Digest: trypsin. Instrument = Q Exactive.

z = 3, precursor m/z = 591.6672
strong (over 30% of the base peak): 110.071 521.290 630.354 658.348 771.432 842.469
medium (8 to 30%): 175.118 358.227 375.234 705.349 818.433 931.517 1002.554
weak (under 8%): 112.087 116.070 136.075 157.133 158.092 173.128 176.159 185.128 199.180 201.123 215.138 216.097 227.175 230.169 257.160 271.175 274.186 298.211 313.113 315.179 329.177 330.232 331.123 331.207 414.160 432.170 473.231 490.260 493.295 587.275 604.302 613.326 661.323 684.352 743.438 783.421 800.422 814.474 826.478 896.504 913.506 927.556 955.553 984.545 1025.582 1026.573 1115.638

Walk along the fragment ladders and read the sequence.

The precursor sits at m/z 591.6672 with charge 3+, so the neutral mass is 1771.980 Da.

Start at 19.018 (water plus a proton) and follow the y series from the C-terminus:
y1 175.118: +156.100 = R
y2 274.186: +99.068 = V
y3 375.234: +101.048 = T
y4 490.260: +115.026 = D
y5 604.302: +114.042 = N
y6 705.349: +101.047 = T
y7 818.433: +113.084 = L/I
y8 931.517: +113.084 = L/I
y9 1002.554: +71.037 = A
y10 1115.638: +113.084 = L/I
Delta mass, final y ion to intact peptide (MH+): 657.35 = a gap, left open

b series, reading in from the N-terminus, initial value a proton (1.007):
b1 358.227: +357.220 = Q with the terminal +229.16
b2 521.290: +163.063 = Y
b3 658.348: +137.058 = H
b4 771.432: +113.084 = L/I
b5 842.469: +71.037 = A
b6 955.553: +113.084 = L/I

Sequence matched: (+229.16)-QYHLALLTNDTVR (theoretical mass 1771.978 Da). The steps do not tell L from I, so the letters chosen there are not shown by the ladders.

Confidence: confident
Fragment annotation:
- b3, 658.348
- a3, 630.354
- Imm-H, 110.071
- b2, 521.290
- b5, 842.469
- b4, 771.432
- y1, 175.118
- y6, 705.349
- b1, 358.227
- y7, 818.433
- y3, 375.234
- y9, 1002.554
- y8, 931.517
- a4, 743.438
- a2, 493.295
- y5, 604.302
- cleaved tag, 230.169
- LA internal, 185.128
- b6, 955.553
- Imm-Y, 136.075
- LA-CO internal, 157.133
- y1-NH3, 158.092
- a1, 330.232
- TND internal, 331.123
- y4, 490.260
- y10, 1115.638
- y2, 274.186
- y2-NH3, 257.160
- LL-CO internal, 199.180
- y5-NH3, 587.275
- Imm-R-NH3, 112.087
- a5, 814.474
- TV internal, 201.123
- LAL internal, 298.211
- TV-CO internal, 173.128
- TND-H2O internal, 313.113
- TNDT internal, 432.170
- LL internal, 227.175
- LT internal, 215.138
- TN internal, 216.097
- y4-NH3, 473.231
- a6, 927.556
- y7-H2O, 800.422
- y8-H2O, 913.506
- y9-H2O, 984.545